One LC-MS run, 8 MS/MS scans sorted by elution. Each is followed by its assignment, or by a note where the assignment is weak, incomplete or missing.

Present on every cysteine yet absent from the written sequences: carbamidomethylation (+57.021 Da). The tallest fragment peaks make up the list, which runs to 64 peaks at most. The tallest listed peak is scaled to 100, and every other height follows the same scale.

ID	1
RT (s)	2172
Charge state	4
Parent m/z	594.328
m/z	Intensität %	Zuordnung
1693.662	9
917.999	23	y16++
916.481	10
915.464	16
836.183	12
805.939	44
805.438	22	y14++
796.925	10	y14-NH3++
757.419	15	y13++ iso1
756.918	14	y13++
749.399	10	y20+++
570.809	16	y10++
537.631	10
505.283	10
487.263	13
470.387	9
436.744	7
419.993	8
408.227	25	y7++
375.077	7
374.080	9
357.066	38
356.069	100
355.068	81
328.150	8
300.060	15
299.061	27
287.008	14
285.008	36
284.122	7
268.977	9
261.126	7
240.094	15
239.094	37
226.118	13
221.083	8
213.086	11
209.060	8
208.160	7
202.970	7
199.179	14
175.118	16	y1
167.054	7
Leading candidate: KPDAKPQPPFKPIDALNRGER
Match confidence: 90%
Close rivals: -
Monoisotopic mass: 2373.2917 Da
Share of listed intensity explained: 19%
Order not fixed by the main ion series: P2-K5, P6-Q7, P9-K11, P12-D14, A15-E20

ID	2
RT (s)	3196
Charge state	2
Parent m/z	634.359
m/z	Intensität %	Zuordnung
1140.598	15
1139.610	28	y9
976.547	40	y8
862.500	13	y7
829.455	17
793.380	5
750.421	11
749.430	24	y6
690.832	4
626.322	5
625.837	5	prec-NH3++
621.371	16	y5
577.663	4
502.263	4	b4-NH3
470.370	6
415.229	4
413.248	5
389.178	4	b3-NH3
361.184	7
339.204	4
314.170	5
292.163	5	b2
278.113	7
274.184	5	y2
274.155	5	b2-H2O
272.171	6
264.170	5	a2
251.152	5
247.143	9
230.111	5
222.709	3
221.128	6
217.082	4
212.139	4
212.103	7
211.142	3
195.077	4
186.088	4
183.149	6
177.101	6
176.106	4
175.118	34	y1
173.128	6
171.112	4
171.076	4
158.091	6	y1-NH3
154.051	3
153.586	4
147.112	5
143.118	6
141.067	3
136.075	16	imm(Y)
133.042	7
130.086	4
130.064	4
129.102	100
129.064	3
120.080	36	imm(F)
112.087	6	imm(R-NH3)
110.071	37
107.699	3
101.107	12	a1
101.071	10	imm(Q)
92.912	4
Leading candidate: KYNLQSFIVR
Match confidence: 99%
Close rivals: -
Monoisotopic mass: 1266.7085 Da
Share of listed intensity explained: 42%
Order not fixed by the main ion series: S6-I8

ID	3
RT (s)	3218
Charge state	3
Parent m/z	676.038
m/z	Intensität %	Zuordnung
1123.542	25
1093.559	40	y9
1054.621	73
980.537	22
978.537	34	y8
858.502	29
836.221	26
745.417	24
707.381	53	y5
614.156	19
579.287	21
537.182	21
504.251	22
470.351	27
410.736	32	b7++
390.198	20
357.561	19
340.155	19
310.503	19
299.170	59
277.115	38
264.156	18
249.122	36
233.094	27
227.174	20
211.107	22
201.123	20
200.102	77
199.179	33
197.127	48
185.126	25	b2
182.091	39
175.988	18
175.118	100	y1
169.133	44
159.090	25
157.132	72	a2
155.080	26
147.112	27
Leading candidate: ALLKEHQIDSAIEQFKR
Match confidence: 90%
Close rivals: -
Monoisotopic mass: 2025.1007 Da
Share of listed intensity explained: 27%
Order not fixed by the main ion series: A1-L2, L3-Q7, S10-I12, E13-K16
Likely also present: QAVPVLSLAQAQK [z=2] - 147.112 -> y1 | 200.102 -> b2 | 299.170 -> b3 | 745.417 -> y7 | 858.502 -> y8 | 1054.621 -> y10

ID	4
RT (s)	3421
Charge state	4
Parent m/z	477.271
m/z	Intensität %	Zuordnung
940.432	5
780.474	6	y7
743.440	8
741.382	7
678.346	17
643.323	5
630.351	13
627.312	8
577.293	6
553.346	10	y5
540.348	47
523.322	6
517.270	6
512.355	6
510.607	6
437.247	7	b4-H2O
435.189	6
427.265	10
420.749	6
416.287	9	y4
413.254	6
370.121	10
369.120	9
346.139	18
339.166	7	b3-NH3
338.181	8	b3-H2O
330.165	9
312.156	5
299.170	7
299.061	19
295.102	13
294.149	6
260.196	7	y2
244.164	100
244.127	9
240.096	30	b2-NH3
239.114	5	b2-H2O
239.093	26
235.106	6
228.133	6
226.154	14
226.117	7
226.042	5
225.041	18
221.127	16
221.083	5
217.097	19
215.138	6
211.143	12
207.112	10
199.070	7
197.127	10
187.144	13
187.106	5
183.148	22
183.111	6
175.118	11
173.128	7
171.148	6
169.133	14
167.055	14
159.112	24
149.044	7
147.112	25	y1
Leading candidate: QQVVDKIESVNLHGVLK
Match confidence: 90%
Close rivals: -
Monoisotopic mass: 1905.0684 Da
Share of listed intensity explained: 15%
Order not fixed by the main ion series: Q1-V10, N11-L12, G14-V15

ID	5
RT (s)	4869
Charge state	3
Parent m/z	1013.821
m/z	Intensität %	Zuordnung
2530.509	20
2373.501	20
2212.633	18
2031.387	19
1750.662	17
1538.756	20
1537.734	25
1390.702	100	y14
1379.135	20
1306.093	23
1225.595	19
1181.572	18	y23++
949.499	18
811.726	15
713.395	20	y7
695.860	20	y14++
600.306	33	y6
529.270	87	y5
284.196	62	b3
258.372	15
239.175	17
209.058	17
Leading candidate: AVLFCSGETLEASHFPADLSGHLAPAADR
Match confidence: 60%
Close rivals: -

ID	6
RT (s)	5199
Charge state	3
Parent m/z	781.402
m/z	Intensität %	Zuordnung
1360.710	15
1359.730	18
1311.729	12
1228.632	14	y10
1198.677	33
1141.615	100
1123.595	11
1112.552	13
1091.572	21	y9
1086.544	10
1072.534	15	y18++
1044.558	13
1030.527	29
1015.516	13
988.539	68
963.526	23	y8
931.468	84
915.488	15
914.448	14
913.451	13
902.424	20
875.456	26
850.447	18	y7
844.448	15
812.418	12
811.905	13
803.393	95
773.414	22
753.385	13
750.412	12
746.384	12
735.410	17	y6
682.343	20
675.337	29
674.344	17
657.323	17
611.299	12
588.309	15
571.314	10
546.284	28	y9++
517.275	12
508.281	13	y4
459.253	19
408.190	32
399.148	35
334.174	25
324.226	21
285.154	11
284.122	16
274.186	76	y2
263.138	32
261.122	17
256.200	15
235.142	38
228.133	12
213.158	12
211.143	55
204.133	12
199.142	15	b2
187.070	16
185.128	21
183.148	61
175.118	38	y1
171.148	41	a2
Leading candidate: VVGEEVMKELHQLDQVAYVR
Match confidence: 90%
Close rivals: -
Monoisotopic mass: 2341.2100 Da
Share of listed intensity explained: 20%
Order not fixed by the main ion series: G3-L10, Q15-V16, A17-Y18

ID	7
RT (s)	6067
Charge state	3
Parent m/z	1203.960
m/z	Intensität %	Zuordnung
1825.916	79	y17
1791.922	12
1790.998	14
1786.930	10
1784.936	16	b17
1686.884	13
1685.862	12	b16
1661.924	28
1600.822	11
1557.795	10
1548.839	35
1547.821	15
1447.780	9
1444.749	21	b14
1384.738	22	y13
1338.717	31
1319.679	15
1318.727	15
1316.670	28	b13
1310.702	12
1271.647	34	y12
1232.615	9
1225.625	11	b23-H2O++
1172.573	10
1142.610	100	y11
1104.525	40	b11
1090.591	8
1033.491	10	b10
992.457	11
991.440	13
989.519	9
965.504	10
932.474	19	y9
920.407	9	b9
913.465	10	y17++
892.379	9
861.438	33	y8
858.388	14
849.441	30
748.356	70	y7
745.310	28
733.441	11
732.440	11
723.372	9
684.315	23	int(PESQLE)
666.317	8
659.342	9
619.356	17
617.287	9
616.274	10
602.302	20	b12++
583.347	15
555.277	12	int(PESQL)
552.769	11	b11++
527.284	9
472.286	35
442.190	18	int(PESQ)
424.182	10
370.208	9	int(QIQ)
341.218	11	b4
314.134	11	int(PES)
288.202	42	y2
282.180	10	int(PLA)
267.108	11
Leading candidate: LVGADPDHDLAVLQIQVPESQLEPLAIGSSNDLR
Match confidence: 90%
Close rivals: -
Monoisotopic mass: 3608.8686 Da
Share of listed intensity explained: 56%
Order not fixed by the main ion series: L1-A4, D5-D9, I15-Q16, P18-Q21, P24-L25, G28-D32, L33-R34

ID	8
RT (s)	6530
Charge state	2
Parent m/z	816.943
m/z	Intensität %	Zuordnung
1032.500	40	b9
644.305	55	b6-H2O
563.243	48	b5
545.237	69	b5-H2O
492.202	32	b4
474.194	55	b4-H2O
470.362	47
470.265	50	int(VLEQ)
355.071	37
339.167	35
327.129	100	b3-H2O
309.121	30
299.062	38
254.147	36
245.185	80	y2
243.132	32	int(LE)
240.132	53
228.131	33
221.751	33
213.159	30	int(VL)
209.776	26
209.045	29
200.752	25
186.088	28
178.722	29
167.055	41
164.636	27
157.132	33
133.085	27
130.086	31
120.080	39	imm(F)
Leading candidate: ESQFAVLEQVVGTLL
Match confidence: 90%
Close rivals: -
Monoisotopic mass: 1631.8770 Da
Share of listed intensity explained: 50%
Order not fixed by the main ion series: E1-F4, V6-Q9, V10-T13

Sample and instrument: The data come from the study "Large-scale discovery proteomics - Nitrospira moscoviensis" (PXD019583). The sample comes from Nitrospira moscoviensis. Conditions of this sample: run type: fraction series; strain: M-1; genome: NZ_CP011801.1; material: cells; medium: NOB mineral salts medium with nitrite; setting: membrane bioreactor, steady state; extract: soluble protein fraction, high pH reversed-phase fractionated; fraction: high pH fraction 6. The sample was digested using trypsin. Which instrument? Q Exactive.